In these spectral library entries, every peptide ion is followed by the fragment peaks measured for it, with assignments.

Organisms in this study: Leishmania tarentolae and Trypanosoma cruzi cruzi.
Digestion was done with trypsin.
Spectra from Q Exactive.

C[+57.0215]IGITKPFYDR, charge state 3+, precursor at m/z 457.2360
(97.680,2) (102.001,3) (112.087,1)(immonium R-NH3) (116.017,7) (120.081,1)(immonium F) (129.103,77) (133.043,22)(a1) (136.076,2)(immonium Y)
(143.118,23)(internal-IG-CO) (144.011,3) (155.118,9) (161.038,17) (171.113,11)(internal-IG) (175.104,1) (175.119,23)(y1) (183.113,3)
(185.129,2) (186.124,1) (195.113,1) (201.087,1) (201.106,11) (212.139,9)(internal-TK-H2O) (215.139,2)(internal-IT) (217.135,5)(internal-PF-CO)
(227.139,2) (228.116,4) (229.101,18) (230.150,31)(internal-TK) (245.129,4)(internal-PF) (246.127,100)(a2) (254.151,1)(internal-GIT-H2O) (257.096,1)
(272.159,5)(internal-GIT) (274.122,7)(b2) (290.145,1)(y2) (313.133,2)(b3-H2O) (331.144,8)(b3) (349.170,5)(y5²⁺) (382.246,2) (398.219,1)
(413.215,2)(y6²⁺) (416.231,1) (453.210,8)(y3) (523.219,2)(internal-PFYD) (548.793,8)(y9²⁺) (600.279,10)(y4) (605.338,1)(y10²⁺) (637.300,1)
(679.318,1)(y5-H2O) (680.308,4)(y5-NH3) (697.331,80)(y5) (825.422,6)(y6) (926.476,9)(y7)
Posterior probability: 0.99

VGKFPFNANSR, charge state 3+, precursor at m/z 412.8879
(86.529,9) (87.055,9)(immonium N) (92.597,10) (120.081,70)(immonium F) (129.102,47)(a2) (136.076,10) (186.124,36)(internal-GK) (231.149,11)
(288.900,10) (315.182,21) (333.191,23)(internal-GKF) (350.958,11) (376.190,19)(y3) (403.200,20)(y7²⁺) (432.261,16)(b4) (447.230,37)(y4)
(516.676,10) (529.313,11)(b5) (544.253,11)(internal-PFNAN) (561.273,48)(y5) (750.800,11) (778.507,12) (788.369,14)(y7-NH3) (805.395,100)(y7)
(952.460,18)(y8)
Posterior probability: 0.99